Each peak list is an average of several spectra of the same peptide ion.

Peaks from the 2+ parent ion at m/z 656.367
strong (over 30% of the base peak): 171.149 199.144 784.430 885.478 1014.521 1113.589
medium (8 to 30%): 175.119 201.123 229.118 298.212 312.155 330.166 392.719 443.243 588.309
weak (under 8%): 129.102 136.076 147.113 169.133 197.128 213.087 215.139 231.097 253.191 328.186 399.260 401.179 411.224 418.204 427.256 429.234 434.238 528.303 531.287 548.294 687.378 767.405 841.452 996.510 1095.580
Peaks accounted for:
- y7+, 784.430
- b2+, 199.144
- a2+, 171.149
- y10+, 1113.589
- y9+, 1014.521
- y8+, 885.478
- int VE, 229.118
- y5+, 588.309
- y7++, 392.719
- b3+, 298.212
- int VET, 330.166
- y1+, 175.119
- int VE-CO, 201.123
- y8++, 443.243
- int VET-H2O, 312.155
- y6+, 687.378
- y9-H2O+, 996.510
- y8-H2O++, 434.238
- b4+, 427.256
- int VVE, 328.186
- int VVET, 429.234
- y3+, 418.204
- y7-NH3+, 767.405
- int PV-CO, 169.133
- int ET-H2O, 213.087
- y10-H2O++, 548.294
- y10-H2O+, 1095.580
- int PV, 197.128
- int ET, 231.097
- a4+, 399.260
- y4+, 531.287
- b5+, 528.303
- y3-NH3+, 401.179
Leading candidate: VVVETPVGLNER
Estimated probability: 0.99
Theoretical neutral mass: 1310.7194 Da | Matched intensity: 95% | Bonds covered: 9 of 11 | Protein: Chaperone protein DnaJ (dnaJ, P08622) | Protein's organism: Escherichia coli

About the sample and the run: Species sampled: Escherichia coli. Fragmentation = HCD.